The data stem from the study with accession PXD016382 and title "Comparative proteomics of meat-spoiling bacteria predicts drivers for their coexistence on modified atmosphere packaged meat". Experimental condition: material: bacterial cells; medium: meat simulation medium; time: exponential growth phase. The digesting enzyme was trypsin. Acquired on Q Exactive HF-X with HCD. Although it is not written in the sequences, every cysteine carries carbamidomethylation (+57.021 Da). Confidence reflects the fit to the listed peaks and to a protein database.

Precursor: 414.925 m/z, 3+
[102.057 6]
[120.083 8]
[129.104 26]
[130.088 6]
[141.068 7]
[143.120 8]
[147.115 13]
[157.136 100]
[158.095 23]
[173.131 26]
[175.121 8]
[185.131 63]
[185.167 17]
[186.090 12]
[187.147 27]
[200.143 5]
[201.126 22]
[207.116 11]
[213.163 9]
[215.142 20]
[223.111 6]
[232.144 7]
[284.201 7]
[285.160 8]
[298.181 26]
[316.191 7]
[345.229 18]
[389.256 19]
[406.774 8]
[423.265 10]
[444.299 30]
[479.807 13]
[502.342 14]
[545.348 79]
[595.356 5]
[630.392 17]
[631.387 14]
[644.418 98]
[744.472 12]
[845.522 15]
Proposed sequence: NAVLTLELGGKK
P(correct): 99%
Modifications: none
Elemental formula: C55H99N15O17
Calculated monoisotopic mass: 1241.7343 Da
Protein: Large ribosomal subunit protein bL25 (ctc, A0A1D2L6R4)
Stretches of unproven order: N1-A2, G9-K11
Peak labels: y1 +K at 147.12, y4 +GGK at 389.26, y5 +L at 502.34, y6 +E at 631.39, y7 +L at 744.47, y8 +T at 845.52, y8++ at 423.27, y9++ +L at 479.81, b2 +NA at 186.09, b3 +V at 285.16, y1-H2O at 129.10, y1-NH3 at 130.09, b6-NH3 at 595.36, a2 at 158.10, immonium E at 102.06
Further peaks fit a co-eluting peptide: AIVTVLGR, 2+, precursor 414.78. Ions: y1 at 175.12, b2 at 185.13, y2 at 232.14, b3 at 284.20, y3 at 345.23, y4 at 444.30, y5 at 545.35, y6 at 644.42